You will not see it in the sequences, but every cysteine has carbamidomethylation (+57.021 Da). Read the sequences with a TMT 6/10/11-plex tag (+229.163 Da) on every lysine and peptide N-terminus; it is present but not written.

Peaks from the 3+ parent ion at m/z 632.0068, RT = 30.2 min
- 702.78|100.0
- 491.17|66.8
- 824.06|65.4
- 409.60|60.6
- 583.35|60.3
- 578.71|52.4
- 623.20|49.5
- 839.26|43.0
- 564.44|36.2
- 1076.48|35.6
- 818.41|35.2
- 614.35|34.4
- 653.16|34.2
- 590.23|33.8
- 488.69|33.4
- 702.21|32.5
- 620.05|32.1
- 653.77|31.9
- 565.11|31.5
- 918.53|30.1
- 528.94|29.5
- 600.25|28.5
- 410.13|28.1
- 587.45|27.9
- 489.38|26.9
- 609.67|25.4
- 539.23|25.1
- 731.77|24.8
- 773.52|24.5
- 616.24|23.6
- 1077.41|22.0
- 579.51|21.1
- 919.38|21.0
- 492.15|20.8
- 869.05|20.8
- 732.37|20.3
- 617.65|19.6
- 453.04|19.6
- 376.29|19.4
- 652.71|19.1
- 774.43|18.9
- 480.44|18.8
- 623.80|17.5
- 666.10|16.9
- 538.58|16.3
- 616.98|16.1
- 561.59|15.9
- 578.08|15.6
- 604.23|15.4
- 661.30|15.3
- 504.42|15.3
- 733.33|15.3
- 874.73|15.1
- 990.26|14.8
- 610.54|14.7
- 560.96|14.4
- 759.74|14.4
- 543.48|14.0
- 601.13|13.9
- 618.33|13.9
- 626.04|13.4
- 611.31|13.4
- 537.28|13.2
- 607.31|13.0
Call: LSDEVTDSPMVDK (99%)
PTMs: only the fixed ones | Calculated mass: 1892.9807 Da | Precursor error: +9.4 ppm | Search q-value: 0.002 | Order not fixed by the main ion series: L1-V5, T6-D7
Fragment annotation: {"y1": 376.29, "y6(2+)": 453.04, "y2": 491.17, "y2+i": 492.15, "y8(2+)": 561.59, "b9(2+)": 587.45, "y3": 590.23, "p-18(3+)": 626.04, "b10(2+)": 653.16, "b11(2+)": 702.78, "b12(2+)": 759.74, "b5": 773.52, "y5": 818.41, "b8": 1076.48, "b8+i": 1077.41}

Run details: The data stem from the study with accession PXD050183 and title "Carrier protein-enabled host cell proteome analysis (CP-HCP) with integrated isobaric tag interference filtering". The specimen is from Escherichia coli. Recorded for this sample: strain: DH5-alpha; material: cell lysate digest; medium: LB broth. Digestion was done with trypsin. How were the spectra acquired? On Orbitrap Fusion, using CID. Fragments were measured at unit resolution, so match them within 0.5 m/z.